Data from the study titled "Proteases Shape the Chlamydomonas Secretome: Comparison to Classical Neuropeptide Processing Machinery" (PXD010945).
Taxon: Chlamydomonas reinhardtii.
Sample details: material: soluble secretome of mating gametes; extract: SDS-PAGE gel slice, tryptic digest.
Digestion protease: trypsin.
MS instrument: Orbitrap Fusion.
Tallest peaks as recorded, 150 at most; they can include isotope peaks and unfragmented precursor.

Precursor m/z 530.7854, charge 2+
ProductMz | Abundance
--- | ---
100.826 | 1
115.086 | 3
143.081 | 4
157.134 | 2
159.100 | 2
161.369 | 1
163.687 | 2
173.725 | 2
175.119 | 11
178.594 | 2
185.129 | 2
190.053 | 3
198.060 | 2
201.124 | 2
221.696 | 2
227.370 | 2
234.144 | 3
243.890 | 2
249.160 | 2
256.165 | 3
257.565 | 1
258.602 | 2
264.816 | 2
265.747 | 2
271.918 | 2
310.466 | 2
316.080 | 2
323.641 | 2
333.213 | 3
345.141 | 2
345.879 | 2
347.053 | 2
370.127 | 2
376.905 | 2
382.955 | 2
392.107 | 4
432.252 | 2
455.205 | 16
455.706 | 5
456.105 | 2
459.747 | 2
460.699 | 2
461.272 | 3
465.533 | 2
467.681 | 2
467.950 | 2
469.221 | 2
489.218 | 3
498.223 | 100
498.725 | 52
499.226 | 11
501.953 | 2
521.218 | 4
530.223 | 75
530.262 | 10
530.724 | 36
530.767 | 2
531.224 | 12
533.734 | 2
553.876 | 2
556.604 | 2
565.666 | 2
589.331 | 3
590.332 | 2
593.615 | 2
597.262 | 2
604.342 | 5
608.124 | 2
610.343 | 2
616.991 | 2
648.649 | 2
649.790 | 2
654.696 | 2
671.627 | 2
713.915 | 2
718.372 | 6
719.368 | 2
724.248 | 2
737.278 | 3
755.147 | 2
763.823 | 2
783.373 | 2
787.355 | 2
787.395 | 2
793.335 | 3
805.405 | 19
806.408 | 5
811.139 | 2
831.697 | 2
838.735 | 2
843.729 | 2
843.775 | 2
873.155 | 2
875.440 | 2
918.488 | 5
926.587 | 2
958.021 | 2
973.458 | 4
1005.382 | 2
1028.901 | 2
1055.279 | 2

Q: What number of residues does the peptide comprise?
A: Peptide length = 11 residues.

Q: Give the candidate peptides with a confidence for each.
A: AALSEQGAVSK, probability 0.99

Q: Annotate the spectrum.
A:
234.144 → y2
333.213 → y3
461.272 → y5
589.331 → y6
718.372 → y7
805.405 → y8
918.488 → y9
459.747 → y9++
143.081 → b2
256.165 → b3
787.395 → y8-H2O
115.086 → a2
590.332 → y6 iso1
806.408 → y8 iso1

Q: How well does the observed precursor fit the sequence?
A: The calculated value is m/z 530.7853, and the resulting error is +0.2 ppm.

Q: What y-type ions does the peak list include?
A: y2, y3, y5, y6, y7, y8 and y9.

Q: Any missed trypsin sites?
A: None were missed.

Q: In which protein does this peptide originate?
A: Vacuolar protein 8 (CHLRE_01g032000v5, A0A2K3E6S2), residues 178 to 188.